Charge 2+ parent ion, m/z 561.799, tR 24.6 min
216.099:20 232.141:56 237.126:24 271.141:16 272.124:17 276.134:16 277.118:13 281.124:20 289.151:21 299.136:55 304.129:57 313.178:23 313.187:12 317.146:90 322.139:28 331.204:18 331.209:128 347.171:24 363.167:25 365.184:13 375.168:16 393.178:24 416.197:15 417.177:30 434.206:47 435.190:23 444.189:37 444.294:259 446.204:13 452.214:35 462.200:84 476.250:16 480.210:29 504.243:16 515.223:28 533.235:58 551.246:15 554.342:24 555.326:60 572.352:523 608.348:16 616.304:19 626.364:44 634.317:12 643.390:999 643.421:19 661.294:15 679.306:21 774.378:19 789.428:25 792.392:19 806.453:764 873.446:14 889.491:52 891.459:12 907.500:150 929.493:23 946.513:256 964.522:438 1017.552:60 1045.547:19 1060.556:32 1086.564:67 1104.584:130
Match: SAGTYAQLVGR
Reliability: 99%
Molecular formula: C48H79N15O16; Matched intensity: 85%; Bonds covered: 8 of 10; Organism: Brucella abortus
Identified fragments:
m/z 232.141: y(2)
m/z 331.209: y(3)
m/z 444.294: y(4)
m/z 572.352: y(5)
m/z 643.390: y(6)
m/z 806.453: y(7)
m/z 907.500: y(8)
m/z 964.522: y(9)
m/z 216.099: b(3)
m/z 317.146: b(4)
m/z 480.210: b(5)
m/z 551.246: b(6)
m/z 679.306: b(7)
m/z 792.392: b(8)
m/z 891.459: b(9)
m/z 555.326: y(5)-NH3
m/z 626.364: y(6)-NH3
m/z 789.428: y(7)-NH3
m/z 889.491: y(8)-H2O
m/z 946.513: y(9)-H2O
m/z 1017.552: y(10)-H2O
m/z 299.136: b(4)-H2O
m/z 462.200: b(5)-H2O
m/z 533.235: b(6)-H2O
m/z 661.294: b(7)-H2O
m/z 774.378: b(8)-H2O
m/z 873.446: b(9)-H2O
m/z 289.151: a(4)
m/z 452.214: a(5)
m/z 304.129: internal GTY-H2O
m/z 313.187: internal AQL
m/z 322.139: internal GTY
m/z 363.167: internal YAQ
m/z 393.178: internal AGTY
m/z 476.250: internal YAQL

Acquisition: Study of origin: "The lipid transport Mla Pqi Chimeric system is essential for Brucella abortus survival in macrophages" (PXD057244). This sample is of Brucella abortus origin. The sample: material: cell lysate; extract: Strep-tag affinity pull-down of MpcA (MagStrep XT beads). Digestion protease: trypsin. Spectra were acquired on timsTOF Pro.